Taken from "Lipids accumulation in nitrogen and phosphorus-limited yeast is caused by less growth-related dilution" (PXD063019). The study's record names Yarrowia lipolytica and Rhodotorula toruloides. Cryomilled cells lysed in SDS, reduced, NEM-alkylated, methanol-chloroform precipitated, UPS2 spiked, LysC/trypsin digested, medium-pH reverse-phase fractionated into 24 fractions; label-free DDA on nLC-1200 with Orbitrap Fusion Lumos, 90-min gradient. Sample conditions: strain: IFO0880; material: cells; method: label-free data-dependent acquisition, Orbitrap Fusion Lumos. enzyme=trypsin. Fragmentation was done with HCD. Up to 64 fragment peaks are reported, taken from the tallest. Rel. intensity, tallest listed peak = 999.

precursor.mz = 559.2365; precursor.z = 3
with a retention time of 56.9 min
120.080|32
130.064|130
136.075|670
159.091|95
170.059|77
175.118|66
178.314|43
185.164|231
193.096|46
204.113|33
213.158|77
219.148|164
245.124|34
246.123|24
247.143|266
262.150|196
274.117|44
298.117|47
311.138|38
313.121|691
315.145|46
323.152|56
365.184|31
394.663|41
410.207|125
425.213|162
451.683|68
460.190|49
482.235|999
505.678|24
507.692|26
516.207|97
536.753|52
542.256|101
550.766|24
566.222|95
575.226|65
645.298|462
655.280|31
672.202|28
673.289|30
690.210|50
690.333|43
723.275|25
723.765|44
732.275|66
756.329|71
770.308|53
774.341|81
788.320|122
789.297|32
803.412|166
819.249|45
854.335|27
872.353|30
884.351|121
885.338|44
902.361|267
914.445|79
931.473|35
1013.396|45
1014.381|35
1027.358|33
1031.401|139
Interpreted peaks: y1+ (175.118), y2+ (262.150), y3+ (425.213), y4+ (482.235), y5+ (645.298), y5++ (323.152), y6+ (774.341), y8+ (1027.358), y11++ (732.275), b2+ (213.158), b6+ (788.320), b7+ (902.361), b8+ (1031.401), y2-NH3+ (245.124), y6-H2O+ (756.329), y8-NH3++ (505.678), y11-H2O++ (723.275), y11-NH3++ (723.765), b6-H2O+ (770.308), b7-H2O+ (884.351), b7-NH3+ (885.338), b8-H2O+ (1013.396), b8-NH3+ (1014.381), a2+ (185.164), internal-SW-CO (246.123), internal-SW (274.117), Y immonium (136.075), W immonium (159.091)
Proposed peptide: LVSWYDNEYGYSR with an aluminium ion in place of three protons (+23.958 Da) (unlocalised) (prob. 90%)
Source protein: Glyceraldehyde-3-phosphate dehydrogenase (FGENESH: predicted gene_13.158, A0A0K3CP51)
Protein positions: 265-277
Species: Rhodotorula toruloides
Neutral mass: 1674.688 Da